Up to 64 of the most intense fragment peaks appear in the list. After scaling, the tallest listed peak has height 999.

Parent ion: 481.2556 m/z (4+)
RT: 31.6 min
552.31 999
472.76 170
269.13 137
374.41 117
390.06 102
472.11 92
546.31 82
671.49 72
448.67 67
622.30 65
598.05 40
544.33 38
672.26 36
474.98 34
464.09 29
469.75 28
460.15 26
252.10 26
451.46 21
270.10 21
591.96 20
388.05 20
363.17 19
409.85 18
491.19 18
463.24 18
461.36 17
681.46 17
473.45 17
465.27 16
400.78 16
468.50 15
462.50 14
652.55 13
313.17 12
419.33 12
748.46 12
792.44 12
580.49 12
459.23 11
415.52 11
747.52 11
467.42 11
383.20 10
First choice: MHPSKPSAPAGISAESAKR [99%]
Formula: C81H136N26O26S
Share of listed intensity explained: 50%
Backbone bonds with an ion: 2 of 18
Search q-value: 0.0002
Peak annotations:
m/z 269.13: b2
m/z 546.31: y17-H2O^3 or y17-NH3^3
m/z 552.31: y17^3
m/z 671.49: y14^2

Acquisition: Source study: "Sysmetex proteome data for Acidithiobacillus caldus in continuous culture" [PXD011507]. The biological source of the sample is Acidithiobacillus caldus. Sample conditions: strain: DSM 8584; genome: GCF_000175575.2; setting: axenic continuous culture, 38 °C; medium: Mackintosh basal salt medium with 5 mM potassium tetrathionate, pH 2.0. Proteins were digested with trypsin. The instrument in this experiment was LTQ Orbitrap Elite; ions were fragmented by CID. MS2 resolution: low (0.5 m/z tolerance).